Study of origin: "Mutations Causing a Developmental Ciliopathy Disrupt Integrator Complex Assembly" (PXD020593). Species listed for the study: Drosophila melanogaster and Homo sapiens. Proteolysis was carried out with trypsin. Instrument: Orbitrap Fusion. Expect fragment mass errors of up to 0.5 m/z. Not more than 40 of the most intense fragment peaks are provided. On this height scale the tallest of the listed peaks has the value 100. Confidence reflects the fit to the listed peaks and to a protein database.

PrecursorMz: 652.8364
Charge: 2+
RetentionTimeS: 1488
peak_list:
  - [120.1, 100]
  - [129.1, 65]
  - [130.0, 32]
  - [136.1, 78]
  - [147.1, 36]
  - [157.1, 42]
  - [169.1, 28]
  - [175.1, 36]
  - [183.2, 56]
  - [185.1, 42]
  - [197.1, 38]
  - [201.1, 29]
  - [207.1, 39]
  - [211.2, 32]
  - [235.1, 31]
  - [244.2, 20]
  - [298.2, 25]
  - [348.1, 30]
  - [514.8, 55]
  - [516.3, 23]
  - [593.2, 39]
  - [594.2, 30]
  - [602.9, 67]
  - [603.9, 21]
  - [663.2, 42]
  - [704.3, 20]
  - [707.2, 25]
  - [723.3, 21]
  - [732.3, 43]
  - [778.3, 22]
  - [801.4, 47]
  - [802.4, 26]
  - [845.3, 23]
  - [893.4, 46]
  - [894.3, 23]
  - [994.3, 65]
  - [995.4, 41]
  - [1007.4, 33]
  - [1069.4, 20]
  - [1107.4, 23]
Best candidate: SPLNSVNPFAMK (secure, 99%)
PTMs: none; Formula: C58H93N15O17S; Intensity explained: 31%; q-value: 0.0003; Species: Drosophila melanogaster; Observed mass: 1303.658 Da; Order taken from the database: S1-P2, S5-V6, P8-M11
Annotation:
120.1 Imm-F
129.1 y(1)-H2O
147.1 y(1)
157.1 a(2)
185.1 b(2)
298.2 b(3)
593.2 y(5)
707.2 y(6)
893.4 y(8)
894.3 y(8) isotope
1007.4 y(9)